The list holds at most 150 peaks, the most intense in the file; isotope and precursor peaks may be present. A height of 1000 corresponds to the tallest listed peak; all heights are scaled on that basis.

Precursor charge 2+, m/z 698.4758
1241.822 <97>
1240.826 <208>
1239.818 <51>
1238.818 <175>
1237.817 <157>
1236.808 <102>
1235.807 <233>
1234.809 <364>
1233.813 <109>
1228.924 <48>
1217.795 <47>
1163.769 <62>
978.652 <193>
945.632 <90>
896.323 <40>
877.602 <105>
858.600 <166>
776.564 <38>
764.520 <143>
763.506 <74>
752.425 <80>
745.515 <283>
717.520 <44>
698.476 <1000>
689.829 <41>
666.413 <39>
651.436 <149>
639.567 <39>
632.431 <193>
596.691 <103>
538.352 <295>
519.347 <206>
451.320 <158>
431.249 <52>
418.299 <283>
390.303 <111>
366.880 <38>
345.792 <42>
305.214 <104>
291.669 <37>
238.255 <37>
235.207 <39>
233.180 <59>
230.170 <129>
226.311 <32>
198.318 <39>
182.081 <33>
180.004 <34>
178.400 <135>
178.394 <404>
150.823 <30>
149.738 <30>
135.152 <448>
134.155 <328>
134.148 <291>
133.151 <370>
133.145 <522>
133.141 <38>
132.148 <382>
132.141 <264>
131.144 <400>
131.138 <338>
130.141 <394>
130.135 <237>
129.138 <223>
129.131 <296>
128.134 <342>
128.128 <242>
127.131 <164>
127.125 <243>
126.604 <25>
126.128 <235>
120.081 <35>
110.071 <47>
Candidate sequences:
#1 (+304.21)-LTLLLSK(+304.21) [0.99]
Mods: a TMTpro tag on the N-terminus and a TMTpro tag on K7
Molecular formula: C53[13C]14H120N10[15N]4O16
Calculated mass: 1394.9358 Da
Protein: GTPase-activating protein GYP7 (GYP7, P48365)
Organism: Saccharomyces cerevisiae
Neutral mass: 1394.937 Da
Assignments: 451.320 is y1 | 538.352 is y2 | 651.436 is y3 | 764.520 is y4 | 877.602 is y5 | 978.652 is y6 | 418.299 is b1 | 519.347 is b2 | 632.431 is b3 | 745.515 is b4 | 858.600 is b5 | 945.632 is b6 | 390.303 is a1 | 717.520 is a4 | 698.476 is prec^2+ | 305.214 is intact tag | 126.128 is reporter | 127.125 is reporter | 127.131 is reporter | 128.128 is reporter | 128.134 is reporter | 129.131 is reporter | 129.138 is reporter | 130.135 is reporter | 130.141 is reporter | 131.138 is reporter | 131.144 is reporter | 132.141 is reporter | 132.148 is reporter | 133.141 is reporter | 133.145 is reporter | 133.151 is reporter | 134.148 is reporter | 134.155 is reporter | 135.152 is reporter

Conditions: Species: Saccharomyces cerevisiae. Cells harvested by centrifugation, rinsed with 20% TCA, digested, TMT-labelled and multiplexed; proteome and phosphopeptide-enriched fractions analysed on Orbitrap Fusion Lumos and Orbitrap Eclipse. Conditions of this sample: strain: W303; material: cells; genotype: wild type; medium: YEPD (yeast extract, peptone, glucose); method: TMT isobaric labelling. Enzyme: trypsin. Spectra were acquired by HCD fragmentation.